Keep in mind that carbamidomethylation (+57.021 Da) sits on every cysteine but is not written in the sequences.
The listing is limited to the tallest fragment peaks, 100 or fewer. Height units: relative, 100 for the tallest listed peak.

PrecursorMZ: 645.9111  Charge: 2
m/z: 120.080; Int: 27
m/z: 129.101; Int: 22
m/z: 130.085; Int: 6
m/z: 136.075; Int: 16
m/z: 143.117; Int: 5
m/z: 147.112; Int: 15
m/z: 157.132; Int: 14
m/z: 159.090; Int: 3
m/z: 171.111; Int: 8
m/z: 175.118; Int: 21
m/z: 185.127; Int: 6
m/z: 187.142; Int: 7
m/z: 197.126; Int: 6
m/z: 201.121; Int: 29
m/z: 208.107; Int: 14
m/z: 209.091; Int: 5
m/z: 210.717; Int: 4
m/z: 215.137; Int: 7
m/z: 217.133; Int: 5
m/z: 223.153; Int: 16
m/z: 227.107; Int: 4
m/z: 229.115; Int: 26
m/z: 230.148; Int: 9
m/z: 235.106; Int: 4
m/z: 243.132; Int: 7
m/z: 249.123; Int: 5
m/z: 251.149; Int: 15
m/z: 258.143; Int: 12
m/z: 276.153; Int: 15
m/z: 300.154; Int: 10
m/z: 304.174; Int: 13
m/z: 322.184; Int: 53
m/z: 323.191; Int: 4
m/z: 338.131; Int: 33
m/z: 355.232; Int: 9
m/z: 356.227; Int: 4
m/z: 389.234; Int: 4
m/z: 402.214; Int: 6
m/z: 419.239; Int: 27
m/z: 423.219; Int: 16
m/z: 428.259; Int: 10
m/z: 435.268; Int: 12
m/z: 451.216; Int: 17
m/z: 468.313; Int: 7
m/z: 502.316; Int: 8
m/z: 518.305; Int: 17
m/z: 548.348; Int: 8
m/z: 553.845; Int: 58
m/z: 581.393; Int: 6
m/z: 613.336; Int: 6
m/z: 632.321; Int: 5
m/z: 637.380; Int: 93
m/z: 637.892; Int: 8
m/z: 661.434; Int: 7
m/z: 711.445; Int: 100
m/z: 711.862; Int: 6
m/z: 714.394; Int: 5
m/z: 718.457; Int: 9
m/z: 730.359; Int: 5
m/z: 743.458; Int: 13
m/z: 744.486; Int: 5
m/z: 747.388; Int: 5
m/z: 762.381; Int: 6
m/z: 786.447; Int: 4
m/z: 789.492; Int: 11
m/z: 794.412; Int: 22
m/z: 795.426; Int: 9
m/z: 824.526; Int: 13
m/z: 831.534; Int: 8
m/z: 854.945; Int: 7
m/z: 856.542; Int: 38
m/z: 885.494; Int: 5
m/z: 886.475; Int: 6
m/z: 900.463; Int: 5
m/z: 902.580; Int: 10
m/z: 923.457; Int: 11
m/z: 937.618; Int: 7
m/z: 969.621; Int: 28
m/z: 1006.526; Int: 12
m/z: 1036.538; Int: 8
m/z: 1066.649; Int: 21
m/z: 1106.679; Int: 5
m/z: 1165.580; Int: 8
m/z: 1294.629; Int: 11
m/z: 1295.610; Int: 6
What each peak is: 147.11 (y1+ +K), 276.15 (y2+ +E), 389.23 (y3+ +I), 502.32 (y4+ +L), 743.46 (y6+ +IQ), 856.54 (y7+ +L), 969.62 (y8+ +I), 1106.68 (y9+ +H), 553.85 (y9++), 185.13 (b2+ +AI), 322.18 (b3+ +H), 435.27 (b4+ +I), 548.35 (b5+ +L), 661.43 (b6+ +I), 789.49 (b7+ +Q), 902.58 (b8+ +L), 129.10 (y1-H2O+), 130.09 (y1-NH3+), 258.14 (y2-H2O+), 304.17 (b3-H2O+), 157.13 (a2+), 355.23 (int. LIQ), 468.31 (int. ILIQ)
Proposed sequence: AIHILIQLIEK, probability 99%
Mods: none
Theoretical neutral mass: 1289.8071 Da
Precursor error: +0.4 ppm
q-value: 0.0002
Measured neutral mass: 1289.808 Da
Residues the ladder does not order: A1-I2
Probably mixed in: VEALTKEELEFEVPFR, charge 3, m/z 646.01; its peaks: 175.12 (y1+), 229.12 (b2+), 300.15 (b3+), 419.24 (y3+), 518.31 (y4+), 794.41 (y6+), 900.46 (b8+), 923.46 (y7+), 1036.54 (y8+), 1165.58 (y9+)

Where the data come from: Digestion protease: trypsin. Acquisition: HCD on Orbitrap Exploris 480.